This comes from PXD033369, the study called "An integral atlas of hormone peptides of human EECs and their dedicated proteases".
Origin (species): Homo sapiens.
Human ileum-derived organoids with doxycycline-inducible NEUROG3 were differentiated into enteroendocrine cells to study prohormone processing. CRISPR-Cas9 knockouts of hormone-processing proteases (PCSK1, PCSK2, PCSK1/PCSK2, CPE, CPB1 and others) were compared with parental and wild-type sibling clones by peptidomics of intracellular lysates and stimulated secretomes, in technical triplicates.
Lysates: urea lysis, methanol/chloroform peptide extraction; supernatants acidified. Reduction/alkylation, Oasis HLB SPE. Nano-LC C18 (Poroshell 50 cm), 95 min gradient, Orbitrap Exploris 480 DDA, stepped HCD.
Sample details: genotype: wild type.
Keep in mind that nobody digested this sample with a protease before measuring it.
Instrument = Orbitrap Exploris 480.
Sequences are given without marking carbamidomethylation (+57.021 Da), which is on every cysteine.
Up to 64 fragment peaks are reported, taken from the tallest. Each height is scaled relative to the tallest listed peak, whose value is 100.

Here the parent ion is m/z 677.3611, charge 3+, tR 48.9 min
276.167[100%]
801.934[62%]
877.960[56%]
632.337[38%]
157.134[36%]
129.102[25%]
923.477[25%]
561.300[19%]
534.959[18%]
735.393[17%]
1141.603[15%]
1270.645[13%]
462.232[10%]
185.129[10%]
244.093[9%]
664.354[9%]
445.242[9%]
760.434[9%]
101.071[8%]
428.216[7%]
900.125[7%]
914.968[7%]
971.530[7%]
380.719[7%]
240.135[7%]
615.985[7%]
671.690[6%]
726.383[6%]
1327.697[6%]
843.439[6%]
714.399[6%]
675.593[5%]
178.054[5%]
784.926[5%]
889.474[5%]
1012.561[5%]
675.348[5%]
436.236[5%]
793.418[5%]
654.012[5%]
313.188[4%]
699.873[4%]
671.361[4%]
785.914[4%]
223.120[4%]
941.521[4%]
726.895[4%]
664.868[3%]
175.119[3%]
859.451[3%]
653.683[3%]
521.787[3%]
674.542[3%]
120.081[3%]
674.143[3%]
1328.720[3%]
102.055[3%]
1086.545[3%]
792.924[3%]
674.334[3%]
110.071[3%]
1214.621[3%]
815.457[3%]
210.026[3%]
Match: AIQDPRLFAEEKAVADTR
Confidence in the match: almost certain
PTMs: none | Chemical formula: C88H144N26O29 | Monoisotopic mass: 2029.0593 Da | Matched intensity: 79% | Backbone bonds with an ion: 13 of 17 | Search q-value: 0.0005 | From protein: Polymeric immunoglobulin receptor (PIGR, P01833) | Protein positions: 598-615 | Neutral mass: 2029.061 Da | Order taken from the database: P5-F8, A15-D16
Peak identities:
* 175.12 = y1 +R
* 276.17 = y2 +T
* 462.23 = y4 +AD
* 561.30 = y5 +V
* 632.34 = y6 +A
* 760.43 = y7 +K
* 380.72 = y7^2
* 889.47 = y8 +E
* 445.24 = y8^2
* 801.93 = y14^2
* 859.45 = y15^2 +D
* 923.48 = y16^2 +Q
* 615.99 = y16^3
* 653.68 = y17^3 +I
* 185.13 = b2 +AI
* 313.19 = b3 +Q
* 428.22 = b4 +D
* 941.52 = b8
* 1012.56 = b9 +A
* 1141.60 = b10 +E
* 1270.65 = b11 +E
* 699.87 = b12^2 +K
* 735.39 = b13^2 +A
* 784.93 = b14^2 +V
* 877.96 = b16^2 +AD
* 436.24 = y8-H2O^2
* 792.92 = y14-H2O^2
* 793.42 = y14-NH3^2
* 914.97 = y16-NH3^2
* 726.38 = b13-H2O^2
* 157.13 = a2
* 671.36 = p-H2O^3
* 671.69 = p-NH3^3
* 244.09 = internal QD
* 714.40 = internal PRLFAE
* 101.07 = Q immonium
* 102.06 = E immonium
* 120.08 = F immonium
* 654.01 = y17^3+i